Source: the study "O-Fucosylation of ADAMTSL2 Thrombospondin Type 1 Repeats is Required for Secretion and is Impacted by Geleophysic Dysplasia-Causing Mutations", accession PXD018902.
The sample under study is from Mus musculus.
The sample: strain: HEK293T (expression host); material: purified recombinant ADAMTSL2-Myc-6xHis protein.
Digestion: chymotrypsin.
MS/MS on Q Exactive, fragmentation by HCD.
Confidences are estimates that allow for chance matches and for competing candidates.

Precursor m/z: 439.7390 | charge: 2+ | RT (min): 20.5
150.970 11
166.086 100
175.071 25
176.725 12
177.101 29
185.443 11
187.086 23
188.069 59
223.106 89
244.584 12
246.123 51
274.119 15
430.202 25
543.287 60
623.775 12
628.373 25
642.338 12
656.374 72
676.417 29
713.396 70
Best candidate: DSARLLGF (99%)
Mods: none | Error: -2.6 ppm | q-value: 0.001 | Protein's organism: Mus musculus
Labelled peaks: 166.086 is y1; 175.071 is a2; 223.106 is y2; 430.202 is b4; 543.287 is b5; 628.373 is a6; 656.374 is b6; 676.417 is y6; 713.396 is b7